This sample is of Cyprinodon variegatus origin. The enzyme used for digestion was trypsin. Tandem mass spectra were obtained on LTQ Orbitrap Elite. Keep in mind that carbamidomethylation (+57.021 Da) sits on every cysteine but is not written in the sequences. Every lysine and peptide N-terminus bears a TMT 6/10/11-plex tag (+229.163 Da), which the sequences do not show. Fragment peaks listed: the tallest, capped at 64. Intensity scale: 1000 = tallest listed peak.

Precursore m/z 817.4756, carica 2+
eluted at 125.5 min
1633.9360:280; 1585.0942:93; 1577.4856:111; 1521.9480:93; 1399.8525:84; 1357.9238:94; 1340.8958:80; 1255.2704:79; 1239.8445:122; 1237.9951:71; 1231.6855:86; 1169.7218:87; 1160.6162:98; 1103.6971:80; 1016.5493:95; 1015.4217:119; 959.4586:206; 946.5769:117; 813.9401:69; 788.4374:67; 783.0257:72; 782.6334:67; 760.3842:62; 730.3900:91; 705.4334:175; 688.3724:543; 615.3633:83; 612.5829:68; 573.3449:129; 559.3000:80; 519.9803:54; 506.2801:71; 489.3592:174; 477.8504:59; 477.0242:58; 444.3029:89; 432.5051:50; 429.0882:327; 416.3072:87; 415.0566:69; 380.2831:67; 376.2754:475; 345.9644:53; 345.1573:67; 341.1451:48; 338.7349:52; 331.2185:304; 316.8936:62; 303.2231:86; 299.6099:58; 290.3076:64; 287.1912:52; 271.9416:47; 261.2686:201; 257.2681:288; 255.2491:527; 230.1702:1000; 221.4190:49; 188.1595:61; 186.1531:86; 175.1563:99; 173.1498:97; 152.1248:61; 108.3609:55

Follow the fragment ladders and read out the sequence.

Precursor neutral mass is 1632.937 Da (m/z 817.4756, charge state 2+).

y ions read from the C-terminal end; the starting point is water plus a proton (19.018):
y1 376.2754: +357.2576 = K(+229.16)
y2 489.3592: +113.0838 = L/I
y4 705.4334: +216.0742 = tentatively D + T, or E + S, order unknown
y6 946.5769: +241.1435 = tentatively L/I + Q, order unknown
Interval from the last y ion to the full peptide (MH+): 687.37 = an unassigned stretch

Series: b; read from: N-terminus; start: a proton (1.007):
b1 331.2185: +330.2112 = T with the terminal +229.16
b2 444.3029: +113.0844 = L/I
b3 573.3449: +129.0420 = E
b4 688.3724: +115.0275 = D
b(n) 1016.5493: +328.1769 = an unassigned stretch
What remains between the final b ion and the whole peptide (MH+, less water)? 599.38 = an unassigned stretch

Across the two ladders, b 1016.5493 to the complement of y 705.4334: 87.03 = S
Across the two ladders, b 1016.5493 to the complement of y 489.3592: 129.04 = E

Result: TLED[241.1435 Da]SELK, incomplete where a mass is shown. Mass does not tell L from I, so L stands for either.

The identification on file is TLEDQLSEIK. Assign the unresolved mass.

Gap 241.1435 -> QL (241.143)
Total: 1632.934 Da calculated, 1632.937 Da from the precursor.

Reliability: very high
Identified fragments:
376.2754: y1
489.3592: y2
705.4334: y4
946.5769: y6
331.2185: b1
444.3029: b2
573.3449: b3
688.3724: b4
1016.5493: b7
303.2231: a1
416.3072: a2
1633.9360: p
230.1702: cleaved tag